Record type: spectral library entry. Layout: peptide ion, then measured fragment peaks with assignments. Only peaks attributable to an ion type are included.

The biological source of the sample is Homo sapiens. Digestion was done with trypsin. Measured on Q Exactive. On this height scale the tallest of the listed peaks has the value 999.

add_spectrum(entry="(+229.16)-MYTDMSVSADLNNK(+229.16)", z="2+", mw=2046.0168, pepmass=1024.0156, msms={136.08: (31, "immonium Y"), 230.17: (999, "whole tag"), 274.10: (23, "int(SAD)"), 333.22: (183, "a(1)+"), 361.21: (314, "b(1)+"), 376.28: (107, "y(1)+"), 380.15: (37, "int(YTD)"), 490.32: (88, "y(2)+"), 496.28: (100, "a(2)+"), 524.28: (124, "b(2)+"), 604.36: (61, "y(3)+"), 625.32: (51, "b(3)+"), 717.45: (100, "y(4)+"), 740.35: (470, "b(4)+"), 832.47: (30, "y(5)+"), 871.40: (110, "b(5)+"), 930.43: (49, "a(6)+"), 940.42: (94, "b(6)-H2O+"), 958.43: (121, "b(6)+"), 990.55: (58, "y(7)+"), 1029.49: (30, "a(7)+"), 1039.48: (28, "b(7)-H2O+"), 1057.49: (34, "b(7)+"), 1144.52: (26, "b(8)+"), 1176.65: (30, "y(9)+"), 1307.68: (27, "y(10)+"), 1330.60: (84, "b(10)+")})
Estimated probability: 0.99

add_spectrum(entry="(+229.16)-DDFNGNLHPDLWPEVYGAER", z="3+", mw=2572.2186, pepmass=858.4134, msms={110.07: (999, "immonium H"), 120.08: (49, "immonium F"), 136.08: (91, "immonium Y"), 175.12: (156, "y(1)+"), 199.11: (34, "int(PE-CO)"), 227.10: (150, "int(PE)"), 230.17: (242, "whole tag"), 235.12: (66, "int(HP)"), 326.17: (279, "int(PDL)"), 345.20: (75, "b(1)+"), 432.22: (42, "y(4)+"), 460.22: (276, "b(2)+"), 512.25: (40, "int(PDLW)"), 578.26: (34, "y(5)-NH3+"), 595.28: (64, "y(5)+"), 607.29: (138, "b(3)+"), 694.35: (138, "y(6)+"), 778.36: (276, "b(5)+"), 823.39: (39, "y(7)+"), 864.41: (269, "a(6)+"), 874.39: (35, "b(6)-H2O+"), 875.38: (70, "b(6)-NH3+"), 892.40: (824, "b(6)+"), 903.42: (42, "y(8)-NH3+"), 920.45: (491, "y(8)+"), 977.49: (206, "a(7)+"), 1005.48: (288, "b(7)+"), 1106.53: (118, "y(9)+"), 1142.54: (76, "b(8)+"), 1219.61: (220, "y(10)+"), 1334.64: (49, "y(11)+"), 1354.62: (86, "b(10)+"), 1431.69: (190, "y(12)+")})
Estimated probability: 0.99

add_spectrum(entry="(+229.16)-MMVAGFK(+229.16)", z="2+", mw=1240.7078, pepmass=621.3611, msms={120.08: (66, "immonium F"), 230.17: (999, "whole tag"), 333.22: (138, "a(1)+"), 361.21: (181, "b(1)+"), 376.28: (272, "y(1)+"), 464.26: (34, "a(2)+"), 492.25: (210, "b(2)+"), 563.33: (80, "a(3)+"), 580.37: (99, "y(3)+"), 591.32: (87, "b(3)+"), 651.40: (95, "y(4)+"), 662.36: (48, "b(4)+"), 719.38: (57, "b(5)+"), 750.47: (41, "y(5)+"), 881.52: (73, "y(6)+")})
Estimated probability: 0.99

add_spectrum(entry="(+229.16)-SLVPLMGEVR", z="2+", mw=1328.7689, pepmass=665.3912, msms={102.06: (44, "immonium E"), 104.05: (70, "immonium M"), 158.09: (100, "y(1)-NH3+"), 175.12: (554, "y(1)+"), 183.15: (122, "int(PL-CO)"), 187.07: (51, "int(GE)"), 189.07: (34, "int(MG)"), 211.14: (176, "int(PL)"), 230.17: (592, "whole tag"), 257.16: (133, "y(2)-NH3+"), 274.19: (686, "y(2)+"), 289.21: (135, "a(1)+"), 317.20: (497, "b(1)+"), 318.11: (91, "int(MGE)"), 342.18: (70, "int(PLM)"), 399.21: (36, "int(PLMG)"), 402.29: (265, "a(2)+"), 412.28: (87, "b(2)-H2O+"), 417.18: (38, "int(MGEV)"), 430.29: (847, "b(2)+"), 443.22: (50, "y(4)-NH3+"), 460.25: (44, "y(4)+"), 501.36: (213, "a(3)+"), 528.25: (191, "int(PLMGE)"), 529.35: (999, "b(3)+"), 574.27: (71, "y(5)-NH3+"), 591.29: (75, "y(5)+"), 627.32: (106, "int(PLMGEV)"), 704.38: (46, "y(6)+"), 711.50: (70, "a(5)+"), 739.49: (415, "b(5)+"), 784.40: (165, "y(7)-NH3+"), 801.43: (824, "y(7)+"), 870.53: (85, "b(6)+"), 900.50: (215, "y(8)+"), 927.55: (121, "b(7)+"), 1013.58: (198, "y(9)+"), 1028.60: (38, "a(8)+"), 1056.60: (177, "b(8)+")})
Estimated probability: 0.99

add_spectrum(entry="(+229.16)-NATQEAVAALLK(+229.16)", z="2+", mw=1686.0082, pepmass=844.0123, msms={230.17: (999, "whole tag"), 316.22: (54, "a(1)+"), 329.15: (33, "int(QEA)"), 344.21: (243, "b(1)+"), 358.27: (84, "y(1)-H2O+"), 376.28: (519, "y(1)+"), 387.26: (105, "a(2)+"), 415.25: (155, "b(2)+"), 488.30: (47, "a(3)+"), 489.36: (278, "y(2)+"), 516.30: (149, "b(3)+"), 602.44: (160, "y(3)+"), 616.36: (43, "a(4)+"), 644.36: (142, "b(4)+"), 673.48: (151, "y(4)+"), 744.52: (197, "y(5)+"), 745.41: (87, "a(5)+"), 773.40: (317, "b(5)+"), 827.41: (40, "b(6)-NH3+"), 914.62: (73, "y(7)+"), 915.51: (53, "a(7)+"), 943.51: (251, "b(7)+"), 1014.54: (199, "b(8)+"), 1043.67: (39, "y(8)+"), 1085.58: (154, "b(9)+"), 1198.67: (47, "b(10)+")})
Estimated probability: 0.99